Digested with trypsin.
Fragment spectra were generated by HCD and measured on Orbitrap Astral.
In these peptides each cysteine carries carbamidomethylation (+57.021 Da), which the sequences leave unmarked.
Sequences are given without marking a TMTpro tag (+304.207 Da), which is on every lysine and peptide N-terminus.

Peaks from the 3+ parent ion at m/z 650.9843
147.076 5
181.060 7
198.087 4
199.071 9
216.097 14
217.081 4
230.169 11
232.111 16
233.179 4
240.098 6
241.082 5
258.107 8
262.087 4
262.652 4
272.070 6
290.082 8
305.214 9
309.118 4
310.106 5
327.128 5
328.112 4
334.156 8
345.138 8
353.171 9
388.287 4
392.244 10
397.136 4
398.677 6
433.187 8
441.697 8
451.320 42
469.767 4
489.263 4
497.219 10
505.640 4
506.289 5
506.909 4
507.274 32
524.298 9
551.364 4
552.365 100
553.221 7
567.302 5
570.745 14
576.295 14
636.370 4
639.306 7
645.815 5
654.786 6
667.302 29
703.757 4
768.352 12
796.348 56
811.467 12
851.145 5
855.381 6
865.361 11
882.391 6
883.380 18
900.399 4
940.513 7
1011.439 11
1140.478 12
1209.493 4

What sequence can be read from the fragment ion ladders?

With a charge of 3+, the precursor at m/z 650.9843 amounts to 1949.931 Da as a neutral molecule.

We read the y series from the C-terminus, starting from water plus a proton (19.018):
y1 451.320: +432.302 = K(+304.21)
y2 552.365: +101.045 = T
y4 811.467: +259.102 = a gap that may be C(+57.02) + V, or M + Q (this step gives no order)
y5 940.513: +129.046 = E
Mass difference, last y ion to MH+: 1010.43 = a stretch of undetermined residues

Take a proton (1.007) as the start and read the b series from the N-terminus:
b1 392.244: +391.237 = S with the terminal +304.21
b2 507.274: +115.030 = D
b3 667.302: +160.028 = C(+57.02)
b4 796.348: +129.046 = E
b5 883.380: +87.032 = S
b6 1011.439: +128.059 = Q
b7 1140.478: +129.039 = E

That gives SDCESQE[259.102]TK; these steps do not settle the rest.

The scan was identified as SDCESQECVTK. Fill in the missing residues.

259.102 Da is C[Carbamidomethyl]V, whose residues add up to 259.099.
Its calculated mass is 1949.932 Da, and the precursor gives 1949.931.

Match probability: 99%
Assignments: [(552.365, "y2"), (796.348, "b4"), (451.320, "y1"), (507.274, "b2"), (667.302, "b3"), (883.380, "b5"), (216.097, "internal-SQ"), (1140.478, "b7"), (811.467, "y4"), (768.352, "a4"), (1011.439, "b6"), (865.361, "b5-H2O"), (392.244, "b1"), (199.071, "internal-ES-H2O"), (305.214, "tag ion"), (290.082, "internal-CE"), (258.107, "internal-QE"), (345.138, "internal-ESQ"), (639.306, "a3"), (940.513, "y5"), (855.381, "a5"), (240.098, "internal-QE-H2O"), (272.070, "internal-CE-H2O"), (327.128, "internal-ESQ-H2O"), (217.081, "internal-ES"), (489.263, "b2-H2O"), (198.087, "internal-SQ-H2O"), (262.087, "internal-CE-CO")]